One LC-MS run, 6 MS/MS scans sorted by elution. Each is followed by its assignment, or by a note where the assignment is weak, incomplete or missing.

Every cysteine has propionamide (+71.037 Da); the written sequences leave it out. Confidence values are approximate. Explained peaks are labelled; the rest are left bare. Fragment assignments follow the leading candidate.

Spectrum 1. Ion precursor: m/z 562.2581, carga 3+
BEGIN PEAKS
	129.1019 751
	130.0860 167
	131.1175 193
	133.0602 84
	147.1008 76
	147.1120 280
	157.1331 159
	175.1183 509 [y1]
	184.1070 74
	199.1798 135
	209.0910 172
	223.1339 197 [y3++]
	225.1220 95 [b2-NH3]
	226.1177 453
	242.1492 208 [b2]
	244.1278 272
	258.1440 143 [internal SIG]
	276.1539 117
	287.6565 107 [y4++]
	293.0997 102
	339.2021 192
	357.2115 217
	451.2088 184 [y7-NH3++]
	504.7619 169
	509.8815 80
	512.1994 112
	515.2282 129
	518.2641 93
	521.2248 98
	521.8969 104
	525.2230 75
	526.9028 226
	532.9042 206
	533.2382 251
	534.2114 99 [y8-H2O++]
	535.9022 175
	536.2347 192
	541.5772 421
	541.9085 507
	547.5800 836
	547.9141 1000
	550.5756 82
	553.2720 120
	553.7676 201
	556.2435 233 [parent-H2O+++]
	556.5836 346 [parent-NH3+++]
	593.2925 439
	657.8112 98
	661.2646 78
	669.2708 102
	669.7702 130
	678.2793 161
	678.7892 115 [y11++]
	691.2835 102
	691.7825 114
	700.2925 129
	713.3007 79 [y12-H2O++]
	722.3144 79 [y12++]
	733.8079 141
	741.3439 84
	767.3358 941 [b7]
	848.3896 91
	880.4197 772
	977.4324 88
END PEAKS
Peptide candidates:
* LQSIGTENTEENRR with a calcium ion in place of two protons (+37.947 Da) (unlocalised) (low)

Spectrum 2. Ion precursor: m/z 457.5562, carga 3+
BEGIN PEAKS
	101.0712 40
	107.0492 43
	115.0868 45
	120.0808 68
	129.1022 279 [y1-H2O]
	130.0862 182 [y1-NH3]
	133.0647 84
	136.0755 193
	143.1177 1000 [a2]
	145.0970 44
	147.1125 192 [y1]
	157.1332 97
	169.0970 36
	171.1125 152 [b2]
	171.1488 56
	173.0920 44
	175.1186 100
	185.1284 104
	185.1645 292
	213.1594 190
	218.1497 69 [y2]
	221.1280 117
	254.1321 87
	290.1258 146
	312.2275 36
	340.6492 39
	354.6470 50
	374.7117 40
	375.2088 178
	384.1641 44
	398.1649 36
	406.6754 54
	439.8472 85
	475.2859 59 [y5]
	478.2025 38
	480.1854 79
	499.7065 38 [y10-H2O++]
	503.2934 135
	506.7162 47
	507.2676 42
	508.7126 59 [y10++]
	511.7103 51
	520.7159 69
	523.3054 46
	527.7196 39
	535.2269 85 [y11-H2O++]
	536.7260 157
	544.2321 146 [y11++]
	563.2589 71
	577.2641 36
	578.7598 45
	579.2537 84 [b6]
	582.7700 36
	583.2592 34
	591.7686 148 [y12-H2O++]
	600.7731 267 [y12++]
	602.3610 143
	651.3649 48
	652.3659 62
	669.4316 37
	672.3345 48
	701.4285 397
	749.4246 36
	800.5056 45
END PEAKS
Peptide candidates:
* GILAADESTGSIAK and a potassium ion in place of a proton (+37.956 Da), position not fixed by the fragments (fairly high)
Protein's organism: Homo sapiens

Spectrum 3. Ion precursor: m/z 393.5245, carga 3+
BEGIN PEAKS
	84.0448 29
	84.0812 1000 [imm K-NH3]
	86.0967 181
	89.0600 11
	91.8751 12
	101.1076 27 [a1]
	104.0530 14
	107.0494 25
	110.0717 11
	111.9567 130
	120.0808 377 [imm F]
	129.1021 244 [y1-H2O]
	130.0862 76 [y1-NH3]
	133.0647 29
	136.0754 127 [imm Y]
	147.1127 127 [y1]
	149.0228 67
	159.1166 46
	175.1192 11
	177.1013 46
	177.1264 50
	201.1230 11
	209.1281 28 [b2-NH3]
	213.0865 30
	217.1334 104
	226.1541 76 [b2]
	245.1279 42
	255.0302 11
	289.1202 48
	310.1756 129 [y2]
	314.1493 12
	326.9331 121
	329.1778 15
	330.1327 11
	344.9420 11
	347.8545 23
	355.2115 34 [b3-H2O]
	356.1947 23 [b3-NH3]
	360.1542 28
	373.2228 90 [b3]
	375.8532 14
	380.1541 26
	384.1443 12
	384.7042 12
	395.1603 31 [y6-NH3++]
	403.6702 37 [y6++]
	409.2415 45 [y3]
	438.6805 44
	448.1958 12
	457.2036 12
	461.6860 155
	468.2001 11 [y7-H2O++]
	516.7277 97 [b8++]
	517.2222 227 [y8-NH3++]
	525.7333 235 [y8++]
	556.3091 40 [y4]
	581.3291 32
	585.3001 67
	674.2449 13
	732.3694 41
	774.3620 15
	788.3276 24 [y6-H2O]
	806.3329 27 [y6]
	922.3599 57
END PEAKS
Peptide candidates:
* KPFPDFVYK with a calcium ion in place of two protons (+37.947 Da); the site is not settled (fairly high)
Protein's organism: Homo sapiens

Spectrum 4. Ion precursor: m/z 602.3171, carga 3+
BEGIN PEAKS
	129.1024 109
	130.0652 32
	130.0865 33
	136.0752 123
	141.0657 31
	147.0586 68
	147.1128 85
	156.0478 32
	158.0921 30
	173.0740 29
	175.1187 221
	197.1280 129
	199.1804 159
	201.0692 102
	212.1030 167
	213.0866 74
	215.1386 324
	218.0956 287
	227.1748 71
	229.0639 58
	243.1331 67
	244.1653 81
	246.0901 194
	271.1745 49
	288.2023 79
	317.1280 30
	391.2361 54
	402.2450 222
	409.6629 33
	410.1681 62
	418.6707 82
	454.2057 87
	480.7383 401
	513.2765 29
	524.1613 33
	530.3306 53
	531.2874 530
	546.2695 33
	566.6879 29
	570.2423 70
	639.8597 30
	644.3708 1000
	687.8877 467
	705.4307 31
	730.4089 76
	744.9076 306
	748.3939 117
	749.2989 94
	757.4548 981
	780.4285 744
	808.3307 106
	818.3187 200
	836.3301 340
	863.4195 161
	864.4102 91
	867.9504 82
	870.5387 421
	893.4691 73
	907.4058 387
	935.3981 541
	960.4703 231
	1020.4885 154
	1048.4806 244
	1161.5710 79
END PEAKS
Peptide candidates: no confident match

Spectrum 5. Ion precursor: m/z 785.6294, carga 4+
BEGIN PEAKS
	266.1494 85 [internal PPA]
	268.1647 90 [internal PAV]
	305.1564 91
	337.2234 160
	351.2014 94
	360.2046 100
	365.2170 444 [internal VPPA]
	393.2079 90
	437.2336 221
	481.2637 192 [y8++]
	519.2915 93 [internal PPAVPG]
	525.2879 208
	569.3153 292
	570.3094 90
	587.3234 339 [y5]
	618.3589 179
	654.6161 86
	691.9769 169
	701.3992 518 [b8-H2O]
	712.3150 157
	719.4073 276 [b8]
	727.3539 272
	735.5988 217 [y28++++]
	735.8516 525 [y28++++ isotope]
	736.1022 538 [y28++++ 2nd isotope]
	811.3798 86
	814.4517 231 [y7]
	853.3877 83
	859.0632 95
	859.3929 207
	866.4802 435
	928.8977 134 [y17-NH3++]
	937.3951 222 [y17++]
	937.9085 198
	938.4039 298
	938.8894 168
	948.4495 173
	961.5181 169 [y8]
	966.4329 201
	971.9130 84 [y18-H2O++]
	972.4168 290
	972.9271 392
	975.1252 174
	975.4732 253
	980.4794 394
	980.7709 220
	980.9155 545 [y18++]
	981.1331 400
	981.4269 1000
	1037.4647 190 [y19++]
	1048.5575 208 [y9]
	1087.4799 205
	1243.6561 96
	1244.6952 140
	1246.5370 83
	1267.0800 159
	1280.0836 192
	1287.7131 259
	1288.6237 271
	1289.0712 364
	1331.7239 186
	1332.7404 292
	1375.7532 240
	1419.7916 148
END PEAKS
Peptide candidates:
* TVPPAVPGVTFLSGGQSEEEASFNLNAINR with a calcium ion in place of two protons (+37.947 Da); the site is not settled (low)

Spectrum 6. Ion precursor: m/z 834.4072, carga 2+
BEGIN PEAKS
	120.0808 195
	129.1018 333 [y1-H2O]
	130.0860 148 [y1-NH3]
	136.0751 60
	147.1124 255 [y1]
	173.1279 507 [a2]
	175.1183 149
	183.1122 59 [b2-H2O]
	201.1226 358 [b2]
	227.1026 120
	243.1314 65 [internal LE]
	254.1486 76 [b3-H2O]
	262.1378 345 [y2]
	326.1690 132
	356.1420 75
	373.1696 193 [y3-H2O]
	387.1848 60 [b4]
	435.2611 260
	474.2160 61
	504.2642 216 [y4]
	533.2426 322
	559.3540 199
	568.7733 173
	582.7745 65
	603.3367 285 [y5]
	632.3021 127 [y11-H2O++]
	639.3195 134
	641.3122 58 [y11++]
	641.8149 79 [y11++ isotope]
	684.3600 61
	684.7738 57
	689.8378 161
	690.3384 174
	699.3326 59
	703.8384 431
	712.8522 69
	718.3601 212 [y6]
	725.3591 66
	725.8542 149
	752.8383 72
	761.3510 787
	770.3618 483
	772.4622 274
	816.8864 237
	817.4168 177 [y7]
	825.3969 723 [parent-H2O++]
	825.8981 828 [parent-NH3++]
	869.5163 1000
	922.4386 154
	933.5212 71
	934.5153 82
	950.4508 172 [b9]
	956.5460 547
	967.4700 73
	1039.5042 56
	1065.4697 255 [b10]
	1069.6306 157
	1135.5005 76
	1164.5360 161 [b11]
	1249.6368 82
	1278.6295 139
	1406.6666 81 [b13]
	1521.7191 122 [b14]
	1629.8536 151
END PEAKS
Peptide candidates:
* SLADELALVDVLEDK + a calcium ion in place of two protons (+37.947 Da) (site open) (fairly high)
Protein's organism: Homo sapiens

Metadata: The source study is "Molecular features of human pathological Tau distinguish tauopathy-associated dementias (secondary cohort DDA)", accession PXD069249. The sample under study is from Homo sapiens. The sample: material: brain tissue, Brodmann area 39; extract: sarkosyl-insoluble fraction; clinical group: Pick's disease. Proteolytic enzyme: trypsin. Spectra from Q Exactive HF, fragmentation method HCD.